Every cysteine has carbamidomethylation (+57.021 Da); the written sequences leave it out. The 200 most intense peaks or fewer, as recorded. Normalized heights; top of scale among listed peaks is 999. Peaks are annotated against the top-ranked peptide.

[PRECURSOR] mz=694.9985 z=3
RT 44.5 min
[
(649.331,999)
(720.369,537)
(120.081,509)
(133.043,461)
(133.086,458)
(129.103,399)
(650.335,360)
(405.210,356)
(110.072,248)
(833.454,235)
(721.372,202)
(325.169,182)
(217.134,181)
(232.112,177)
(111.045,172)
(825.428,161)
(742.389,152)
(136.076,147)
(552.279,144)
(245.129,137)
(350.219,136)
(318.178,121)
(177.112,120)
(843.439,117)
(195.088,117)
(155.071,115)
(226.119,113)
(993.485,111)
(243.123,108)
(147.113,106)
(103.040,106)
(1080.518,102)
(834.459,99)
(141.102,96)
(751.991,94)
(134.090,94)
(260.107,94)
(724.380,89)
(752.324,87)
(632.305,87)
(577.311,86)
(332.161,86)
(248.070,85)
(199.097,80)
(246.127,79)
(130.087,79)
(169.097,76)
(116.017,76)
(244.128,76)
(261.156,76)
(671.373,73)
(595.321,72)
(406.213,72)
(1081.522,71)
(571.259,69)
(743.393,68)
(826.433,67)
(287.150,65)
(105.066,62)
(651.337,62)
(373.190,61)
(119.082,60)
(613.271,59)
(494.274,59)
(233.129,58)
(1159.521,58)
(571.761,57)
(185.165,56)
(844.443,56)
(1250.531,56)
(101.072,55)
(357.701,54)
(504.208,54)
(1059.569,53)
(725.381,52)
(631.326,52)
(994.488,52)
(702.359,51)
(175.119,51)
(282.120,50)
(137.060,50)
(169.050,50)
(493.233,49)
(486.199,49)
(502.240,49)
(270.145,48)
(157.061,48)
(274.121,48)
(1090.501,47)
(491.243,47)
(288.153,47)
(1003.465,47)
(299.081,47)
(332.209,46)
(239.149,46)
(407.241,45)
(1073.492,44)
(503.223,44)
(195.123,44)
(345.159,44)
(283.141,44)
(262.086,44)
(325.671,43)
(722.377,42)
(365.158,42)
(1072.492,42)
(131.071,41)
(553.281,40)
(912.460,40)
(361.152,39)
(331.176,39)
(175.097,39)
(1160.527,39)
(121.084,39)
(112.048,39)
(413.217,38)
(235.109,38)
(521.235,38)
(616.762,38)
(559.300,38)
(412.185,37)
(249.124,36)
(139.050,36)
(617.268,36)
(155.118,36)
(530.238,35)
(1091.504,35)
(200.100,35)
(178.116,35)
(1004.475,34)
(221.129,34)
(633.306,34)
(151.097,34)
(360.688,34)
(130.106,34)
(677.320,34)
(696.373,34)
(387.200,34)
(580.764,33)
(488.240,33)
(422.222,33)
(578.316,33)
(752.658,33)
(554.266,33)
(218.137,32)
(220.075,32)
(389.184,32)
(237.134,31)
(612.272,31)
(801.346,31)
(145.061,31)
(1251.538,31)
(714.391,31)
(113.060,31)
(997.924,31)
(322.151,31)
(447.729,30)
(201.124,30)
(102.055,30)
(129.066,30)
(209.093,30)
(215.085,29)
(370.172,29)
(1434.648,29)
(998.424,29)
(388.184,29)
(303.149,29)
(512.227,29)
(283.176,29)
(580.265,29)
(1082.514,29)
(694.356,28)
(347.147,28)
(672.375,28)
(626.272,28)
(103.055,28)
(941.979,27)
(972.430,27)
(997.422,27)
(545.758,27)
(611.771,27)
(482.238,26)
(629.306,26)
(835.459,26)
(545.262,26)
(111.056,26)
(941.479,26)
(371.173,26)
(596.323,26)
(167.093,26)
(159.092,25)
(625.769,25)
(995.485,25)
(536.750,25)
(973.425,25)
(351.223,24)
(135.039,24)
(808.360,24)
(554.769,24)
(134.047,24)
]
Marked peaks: 147.113 (y1+); 261.156 (y2+); 318.178 (y3+); 405.210 (y4+); 552.279 (y5+); 649.331 (y6+); 325.169 (y6++); 720.369 (y7+); 360.688 (y7++); 833.454 (y8+); 993.485 (y9+); 1080.518 (y10+); 350.219 (b3+); 407.241 (b4+); 494.274 (b5+); 595.321 (b6+); 742.389 (b7+); 843.439 (b8+); 422.222 (b8++); 1003.465 (b9+); 502.240 (b9++); 1090.501 (b10+); 545.758 (b10++); 1250.531 (b11+); 625.769 (b11++); 1434.648 (b13+); 129.103 (y1-H2O+); 130.087 (y1-NH3+); 387.200 (y4-H2O+); 388.184 (y4-NH3+); 631.326 (y6-H2O+); 632.305 (y6-NH3+); 702.359 (y7-H2O+); 488.240 (y9-H2O++); 611.771 (y11-H2O++); 332.209 (b3-H2O+); 577.311 (b6-H2O+); 724.380 (b7-H2O+); 825.428 (b8-H2O+); 413.217 (b8-H2O++); 493.233 (b9-H2O++); 1072.492 (b10-H2O+); 536.750 (b10-H2O++); 616.762 (b11-H2O++); 185.165 (a2+); 714.391 (a7+); 141.102 (internal AP-CO); 145.061 (internal GS); 167.093 (internal HG-CO); 169.097 (internal AP); 195.088 (internal HG); 217.134 (internal PF-CO); 220.075 (internal CS-CO); 221.129 (internal TF-CO); 235.109 (internal FS); 237.134 (internal VH); 245.129 (internal PF); 246.127 (internal CL-CO); 248.070 (internal CS); 249.124 (internal TF); 262.086 (internal TC); 274.121 (internal CL); 282.120 (internal HGS); 332.161 (internal PFS); 345.159 (internal CLA); 361.152 (internal SCL); 389.184 (internal PFSG); 503.223 (internal PFSGN); 110.072 (imm. H); 120.081 (imm. F); 133.043 (imm. C(cam)); 121.084 (imm. F M+1); 130.106 (y1-H2O+ M+1); 134.047 (imm. C(cam) M+1); 218.137 (internal PF-CO M+1); 325.671 (y6++ M+1); 351.223 (b3+ M+1); 406.213 (y4+ M+1); 553.281 (y5+ M+1); 578.316 (b6-H2O+ M+1); 596.323 (b6+ M+1); 612.272 (y11-H2O++ M+1); 617.268 (b11-H2O++ M+1); 626.272 (b11++ M+1); 633.306 (y6-NH3+ M+1); 650.335 (y6+ M+1); 651.337 (y6+ M+2); 721.372 (y7+ M+1); 722.377 (y7+ M+2); 725.381 (b7-H2O+ M+1); 743.393 (b7+ M+1); 826.433 (b8-H2O+ M+1); 834.459 (y8+ M+1); 835.459 (y8+ M+2); 844.443 (b8+ M+1); 994.488 (y9+ M+1); 995.485 (y9+ M+2); 1004.475 (b9+ M+1); 1073.492 (b10-H2O+ M+1); 1081.522 (y10+ M+1); 1091.504 (b10+ M+1); 1251.538 (b11+ M+1)
First choice: LVHGSTFTCSCLAPFSGNK, probability 99%
PTMs: only the fixed ones; Elemental formula: C90H139N25O28S2; Theoretical neutral mass: 2081.9663 Da; Precursor mass error: +3.5 ppm; Matched intensity: 65%; Cleavages seen: 16 of 18; Taxon: Homo sapiens

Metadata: The sample is from Homo sapiens. Sample conditions: material: plasma; extract: strong anion exchange eluate, 1.6 M NaCl, chondroitinase ABC; method: Q Exactive, HCD. Peptide fragmentation: HCD.